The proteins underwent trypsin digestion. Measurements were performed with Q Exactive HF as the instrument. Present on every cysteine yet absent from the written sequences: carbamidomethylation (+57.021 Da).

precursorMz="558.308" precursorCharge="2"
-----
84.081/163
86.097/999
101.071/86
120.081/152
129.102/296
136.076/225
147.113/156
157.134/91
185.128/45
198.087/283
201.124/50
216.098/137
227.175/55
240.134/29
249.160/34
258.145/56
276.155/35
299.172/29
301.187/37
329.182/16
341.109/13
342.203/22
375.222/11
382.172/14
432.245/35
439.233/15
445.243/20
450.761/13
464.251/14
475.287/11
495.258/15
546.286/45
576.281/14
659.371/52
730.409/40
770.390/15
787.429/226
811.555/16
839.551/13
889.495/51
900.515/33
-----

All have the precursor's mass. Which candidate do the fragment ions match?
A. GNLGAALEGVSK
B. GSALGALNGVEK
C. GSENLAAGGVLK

B: GSALGALNGVEK. The b and y ions that match come to 1 for A, 12 for B and 1 for C.

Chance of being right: 99%
What each peak is: {"immonium K-NH3": 84.081, "immonium L/I": 86.097, "y1-H2O": 129.102, "y1": 147.113, "internal AL-CO": 157.134, "internal AL": 185.128, "b3-H2O": 198.087, "b3": 216.098, "y2-H2O": 258.145, "y2": 276.155, "internal ALN": 299.172, "a4": 301.187, "b4": 329.182, "y3": 375.222, "y4": 432.245, "b6-H2O": 439.233, "y9^2": 450.761, "y5": 546.286, "y6": 659.371, "y7": 730.409, "y8": 787.429, "y9": 900.515}